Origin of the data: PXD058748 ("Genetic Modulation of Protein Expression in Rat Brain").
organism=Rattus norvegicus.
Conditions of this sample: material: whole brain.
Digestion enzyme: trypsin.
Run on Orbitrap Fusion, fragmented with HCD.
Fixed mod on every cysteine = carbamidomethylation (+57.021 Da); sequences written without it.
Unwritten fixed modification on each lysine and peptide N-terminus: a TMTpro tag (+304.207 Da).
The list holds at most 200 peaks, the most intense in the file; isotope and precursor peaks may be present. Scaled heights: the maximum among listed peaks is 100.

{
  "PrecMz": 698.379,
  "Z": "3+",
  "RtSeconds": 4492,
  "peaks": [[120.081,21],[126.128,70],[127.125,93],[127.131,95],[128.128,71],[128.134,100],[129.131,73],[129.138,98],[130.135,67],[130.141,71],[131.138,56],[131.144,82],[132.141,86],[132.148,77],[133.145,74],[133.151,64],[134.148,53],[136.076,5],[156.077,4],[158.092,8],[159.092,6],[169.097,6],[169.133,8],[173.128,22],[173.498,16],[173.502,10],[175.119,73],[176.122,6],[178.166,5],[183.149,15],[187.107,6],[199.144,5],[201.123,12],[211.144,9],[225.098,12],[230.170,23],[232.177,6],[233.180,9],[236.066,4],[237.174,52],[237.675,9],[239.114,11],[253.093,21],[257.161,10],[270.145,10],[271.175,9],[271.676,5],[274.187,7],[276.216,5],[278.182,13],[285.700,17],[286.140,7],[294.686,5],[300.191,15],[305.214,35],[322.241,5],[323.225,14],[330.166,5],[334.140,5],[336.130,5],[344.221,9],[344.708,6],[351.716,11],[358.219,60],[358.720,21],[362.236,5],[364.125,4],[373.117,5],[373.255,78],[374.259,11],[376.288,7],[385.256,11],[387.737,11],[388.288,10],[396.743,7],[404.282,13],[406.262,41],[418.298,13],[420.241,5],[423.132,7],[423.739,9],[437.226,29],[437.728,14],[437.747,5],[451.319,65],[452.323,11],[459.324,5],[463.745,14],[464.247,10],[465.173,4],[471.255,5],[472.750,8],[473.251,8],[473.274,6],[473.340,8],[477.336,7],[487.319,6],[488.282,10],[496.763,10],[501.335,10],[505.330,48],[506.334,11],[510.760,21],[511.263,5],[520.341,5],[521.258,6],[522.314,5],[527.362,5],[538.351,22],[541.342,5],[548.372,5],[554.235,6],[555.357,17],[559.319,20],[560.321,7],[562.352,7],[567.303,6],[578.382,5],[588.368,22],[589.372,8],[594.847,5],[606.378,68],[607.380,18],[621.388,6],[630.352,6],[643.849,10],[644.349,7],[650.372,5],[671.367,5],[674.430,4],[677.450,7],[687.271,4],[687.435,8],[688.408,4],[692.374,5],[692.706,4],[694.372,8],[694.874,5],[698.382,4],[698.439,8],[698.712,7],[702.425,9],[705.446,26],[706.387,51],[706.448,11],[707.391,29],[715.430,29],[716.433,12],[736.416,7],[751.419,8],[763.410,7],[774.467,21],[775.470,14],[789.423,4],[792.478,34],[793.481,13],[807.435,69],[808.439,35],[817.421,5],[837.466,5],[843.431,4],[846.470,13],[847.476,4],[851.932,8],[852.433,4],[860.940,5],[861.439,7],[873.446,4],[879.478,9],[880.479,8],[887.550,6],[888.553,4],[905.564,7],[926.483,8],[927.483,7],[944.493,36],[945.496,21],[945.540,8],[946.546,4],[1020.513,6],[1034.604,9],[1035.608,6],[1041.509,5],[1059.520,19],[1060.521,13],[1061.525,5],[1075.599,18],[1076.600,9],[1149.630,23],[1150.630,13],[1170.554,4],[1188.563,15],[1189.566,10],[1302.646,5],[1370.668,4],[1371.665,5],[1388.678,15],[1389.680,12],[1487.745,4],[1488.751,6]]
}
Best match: TVTVSLEDHTFADVVR [near certain, 99%]
PTMs: only the fixed ones
Bond coverage: 15 of 15
Source protein: Protein O-linked-mannose beta-1,4-N-acetylglucosaminyltransferase 2 (Pomgnt2, Q5NDF0)
Residues: 318-333
Precursor neutral mass: 2092.115 Da
Residues the ladder does not order: none
Ions assigned:
- y1, 175.119
- y2, 274.187
- y3, 373.255
- y4, 488.282
- y5, 559.319
- y6, 706.387
- y7, 807.435
- y8, 944.493
- y8(2+), 472.750
- y9, 1059.520
- y10, 1188.563
- y12, 1388.678
- y13, 1487.745
- b1, 406.262
- b2, 505.330
- b3, 606.378
- b4, 705.446
- b5, 792.478
- b6, 905.564
- b7, 1034.604
- b8, 1149.630
- b9(2+), 643.849
- b10(2+), 694.372
- b13(2+), 860.940
- y1-NH3, 158.092
- y2-NH3, 257.161
- y4-NH3, 471.255
- y7-H2O, 789.423
- y8-H2O, 926.483
- y8-H2O(2+), 463.745
- y9-H2O, 1041.509
- y9-H2O(2+), 521.258
- y10-H2O, 1170.554
- y12-H2O, 1370.668
- b2-H2O, 487.319
- b3-H2O, 588.368
- b4-H2O, 687.435
- b5-H2O, 774.467
- b6-H2O, 887.550
- b13-H2O(2+), 851.932
- a2, 477.336
- a3, 578.382
- a4, 677.450
- parent-H2O(3+), 692.374
- parent(3+), 698.382
- internal VS-H2O, 169.097
- internal VT-CO, 173.128
- internal VS, 187.107
- internal VV, 199.144
- internal VT, 201.123
- internal DH-CO, 225.098
- internal HT, 239.114
- internal DH, 253.093
- internal ADV, 286.140
- internal VTV, 300.191
- internal SLE, 330.166
- internal FAD, 334.140
- imm F, 120.081
- tag ion, 305.214
- reporter, 126.128
- reporter, 127.125
- reporter, 127.131
- reporter, 128.128
- reporter, 128.134
- reporter, 129.131
- reporter, 129.138
- reporter, 130.135
- reporter, 130.141
- reporter, 131.138
- reporter, 131.144
- reporter, 132.141
- reporter, 132.148
- reporter, 133.145
- reporter, 133.151
- reporter, 134.148
- y1 isotope, 176.122
- y3 isotope, 374.259
- y8-H2O(2+) isotope, 464.247
- y8(2+) isotope, 473.251
- b2 isotope, 506.334
- y5 isotope, 560.321
- b3-H2O isotope, 589.372
- b3 isotope, 607.380
- b9(2+) isotope, 644.349
- parent-H2O(3+) isotope, 692.706
- b10(2+) isotope, 694.874
- parent(3+) isotope, 698.712
- b4 isotope, 706.448
- y6 isotope, 707.391
- b5-H2O isotope, 775.470
- b5 isotope, 793.481
- y7 isotope, 808.439
- b13-H2O(2+) isotope, 852.433
- b13(2+) isotope, 861.439
- b6-H2O isotope, 888.553
- y8-H2O isotope, 927.483
- y8 isotope, 945.496
- b7 isotope, 1035.608
- y9 isotope, 1060.521
- y9 2nd isotope, 1061.525
- b8 isotope, 1150.630
- y10 isotope, 1189.566
- y12-H2O isotope, 1371.665
- y12 isotope, 1389.680
- y13 isotope, 1488.751